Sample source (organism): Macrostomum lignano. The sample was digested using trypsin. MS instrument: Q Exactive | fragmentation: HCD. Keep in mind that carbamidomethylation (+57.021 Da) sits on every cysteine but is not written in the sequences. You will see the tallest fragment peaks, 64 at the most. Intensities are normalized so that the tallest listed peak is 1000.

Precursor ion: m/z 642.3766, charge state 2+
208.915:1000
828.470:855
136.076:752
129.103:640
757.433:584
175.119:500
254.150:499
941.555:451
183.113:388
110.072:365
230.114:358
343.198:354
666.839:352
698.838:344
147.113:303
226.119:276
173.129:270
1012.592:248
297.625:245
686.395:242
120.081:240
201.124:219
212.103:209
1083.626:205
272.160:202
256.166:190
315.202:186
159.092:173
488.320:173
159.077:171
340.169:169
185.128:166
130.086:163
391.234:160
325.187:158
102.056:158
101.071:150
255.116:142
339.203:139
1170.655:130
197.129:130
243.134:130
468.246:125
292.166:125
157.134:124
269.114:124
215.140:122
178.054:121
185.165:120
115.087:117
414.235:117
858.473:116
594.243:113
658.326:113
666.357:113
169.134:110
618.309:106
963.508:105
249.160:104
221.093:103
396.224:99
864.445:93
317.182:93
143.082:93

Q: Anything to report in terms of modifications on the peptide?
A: No reportable modification.

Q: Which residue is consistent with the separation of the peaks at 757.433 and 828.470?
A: A gap of 71.037 fits alanine (A), residue mass 71.037.

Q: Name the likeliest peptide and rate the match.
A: ISAALAANNGLLR, 0.99

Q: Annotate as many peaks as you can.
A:
| m/z | ion |
|---|---|
| 175.119 | y1 +R |
| 686.395 | y6 |
| 757.433 | y7 +A |
| 828.470 | y8 +A |
| 941.555 | y9 +L |
| 1012.592 | y10 +A |
| 1083.626 | y11 +A |
| 1170.655 | y12 +S |
| 201.124 | b2 +IS |
| 272.160 | b3 +A |
| 343.198 | b4 +A |
| 183.113 | b2-H2O |
| 254.150 | b3-H2O |
| 325.187 | b4-H2O |
| 173.129 | a2 |
| 315.202 | a4 |
| 212.103 | int. SAA-H2O |
| 230.114 | int. SAA |
| 256.166 | int. AAL |

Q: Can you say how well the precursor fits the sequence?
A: The theoretical m/z is 642.3751, which gives an error of +2.3 ppm.

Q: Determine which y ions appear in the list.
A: y1, y6, y7, y8, y9, y10, y11 and y12.

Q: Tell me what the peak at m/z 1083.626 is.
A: The peak at m/z 1083.626 is y11: the last 11 residues (AALAANNGLLR), charge 1+.

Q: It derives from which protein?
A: Stress-induced-phosphoprotein 1 (A0A1I8GH11), residues 900 to 912 (not unique: other genes encoding it, 4).